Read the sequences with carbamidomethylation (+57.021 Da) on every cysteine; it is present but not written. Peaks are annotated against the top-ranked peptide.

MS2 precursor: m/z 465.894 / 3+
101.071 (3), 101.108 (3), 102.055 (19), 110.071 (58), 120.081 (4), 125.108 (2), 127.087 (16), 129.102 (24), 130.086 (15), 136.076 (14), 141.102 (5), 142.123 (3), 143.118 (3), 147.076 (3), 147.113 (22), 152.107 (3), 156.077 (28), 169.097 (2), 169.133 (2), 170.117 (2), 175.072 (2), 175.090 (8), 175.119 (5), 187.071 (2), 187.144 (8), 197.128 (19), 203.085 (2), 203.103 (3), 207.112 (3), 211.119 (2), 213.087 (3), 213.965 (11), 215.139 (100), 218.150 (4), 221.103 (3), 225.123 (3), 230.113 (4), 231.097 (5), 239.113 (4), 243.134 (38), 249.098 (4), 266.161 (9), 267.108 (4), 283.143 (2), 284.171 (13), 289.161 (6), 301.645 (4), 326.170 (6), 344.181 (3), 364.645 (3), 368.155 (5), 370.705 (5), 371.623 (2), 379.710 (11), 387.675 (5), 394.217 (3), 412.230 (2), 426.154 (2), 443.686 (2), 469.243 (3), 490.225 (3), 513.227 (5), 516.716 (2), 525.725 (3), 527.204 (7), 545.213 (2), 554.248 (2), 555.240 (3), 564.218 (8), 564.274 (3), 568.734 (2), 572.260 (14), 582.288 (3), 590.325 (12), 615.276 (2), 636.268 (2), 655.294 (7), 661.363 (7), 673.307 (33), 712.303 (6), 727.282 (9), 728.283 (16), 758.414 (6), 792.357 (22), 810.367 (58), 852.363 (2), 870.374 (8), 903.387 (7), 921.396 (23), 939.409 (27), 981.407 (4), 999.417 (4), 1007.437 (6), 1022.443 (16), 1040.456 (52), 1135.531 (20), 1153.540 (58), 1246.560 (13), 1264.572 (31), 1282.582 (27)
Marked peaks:
101.071  imm. Q
101.108  imm. K
102.055  imm. E
110.071  imm. H
129.102  y1-H2O
130.086  y1-NH3
147.113  y1
203.103  internal-TE-CO
211.119  internal-HT-CO
213.087  internal-TE-H2O
215.139  a2
221.103  internal-HT-H2O
225.123  b2-H2O
231.097  internal-TE
239.113  internal-HT
243.134  b2
249.098  internal-EH-H2O
266.161  y2-H2O
267.108  internal-EH
284.171  y2
326.170  internal-ELT-H2O
344.181  internal-ELT
368.155  internal-TEH
394.217  y3-H2O
412.230  y3
426.154  internal-CQH
527.204  internal-HTCQ
554.248  y4-H2O
572.260  y4
655.294  y5-H2O
673.307  y5
792.357  y6-H2O
810.367  y6
921.396  y7-H2O
939.409  y7
1022.443  y8-H2O
1040.456  y8
1135.531  y9-H2O
1153.540  y9
1264.572  y10-H2O
1282.582  y10
First choice: LELTEHTCQHK - 99%
Monoisotopic mass: 1394.6612 Da | Backbone bonds with an ion: 10 of 10 | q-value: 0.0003

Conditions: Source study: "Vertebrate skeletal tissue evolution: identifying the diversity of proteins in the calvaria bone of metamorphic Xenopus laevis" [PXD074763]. In terms of species, the sample is from Xenopus laevis. Recorded for this sample: material: calvaria bone (frontoparietal); time: stage NF60 (metamorphic tadpole). The protease used was trypsin. The mass spectrometer used for acquisition was Q Exactive HF-X. Charge deconvolution was applied to those fragments whose charge was readable.